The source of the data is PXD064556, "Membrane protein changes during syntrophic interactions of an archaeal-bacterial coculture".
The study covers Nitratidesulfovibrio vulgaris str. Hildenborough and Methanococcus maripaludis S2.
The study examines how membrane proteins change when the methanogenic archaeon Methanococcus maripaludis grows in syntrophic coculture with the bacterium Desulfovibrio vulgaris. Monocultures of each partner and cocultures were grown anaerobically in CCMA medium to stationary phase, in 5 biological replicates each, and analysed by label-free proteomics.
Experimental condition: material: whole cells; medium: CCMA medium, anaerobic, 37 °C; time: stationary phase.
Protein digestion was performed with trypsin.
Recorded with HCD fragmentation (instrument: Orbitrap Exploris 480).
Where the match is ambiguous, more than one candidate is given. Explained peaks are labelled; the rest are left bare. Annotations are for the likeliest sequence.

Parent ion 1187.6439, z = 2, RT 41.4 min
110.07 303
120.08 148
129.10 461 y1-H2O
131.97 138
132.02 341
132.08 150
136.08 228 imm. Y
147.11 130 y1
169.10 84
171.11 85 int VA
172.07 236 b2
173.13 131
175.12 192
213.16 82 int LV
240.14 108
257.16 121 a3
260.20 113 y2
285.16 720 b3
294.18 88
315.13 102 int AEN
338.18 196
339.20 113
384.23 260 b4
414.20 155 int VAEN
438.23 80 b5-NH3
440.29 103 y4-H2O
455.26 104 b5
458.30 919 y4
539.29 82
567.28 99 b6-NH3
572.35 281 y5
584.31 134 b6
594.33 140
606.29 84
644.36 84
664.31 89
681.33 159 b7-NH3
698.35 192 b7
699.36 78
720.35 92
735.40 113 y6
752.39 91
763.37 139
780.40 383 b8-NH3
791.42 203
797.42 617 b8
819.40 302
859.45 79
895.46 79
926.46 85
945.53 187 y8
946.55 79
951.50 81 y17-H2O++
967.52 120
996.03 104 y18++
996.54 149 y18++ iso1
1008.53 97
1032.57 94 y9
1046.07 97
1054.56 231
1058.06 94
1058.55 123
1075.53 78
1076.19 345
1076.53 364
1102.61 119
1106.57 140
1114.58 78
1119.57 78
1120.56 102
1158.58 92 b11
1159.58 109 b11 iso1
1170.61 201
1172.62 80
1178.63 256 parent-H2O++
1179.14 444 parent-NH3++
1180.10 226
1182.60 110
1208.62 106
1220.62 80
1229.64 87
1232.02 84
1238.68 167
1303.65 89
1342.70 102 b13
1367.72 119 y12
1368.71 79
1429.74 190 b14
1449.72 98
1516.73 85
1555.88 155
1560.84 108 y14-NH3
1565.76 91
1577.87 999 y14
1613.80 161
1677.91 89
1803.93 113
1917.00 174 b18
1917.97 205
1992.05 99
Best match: GNLVAENVPLEAISPLYNPTIK and a sodium ion in place of a proton (+21.982 Da), position not fixed by the fragments 90%
Source protein: Methyl-coenzyme M reductase subunit beta (mcrB, Q6LWZ9); Taxon: Methanococcus maripaludis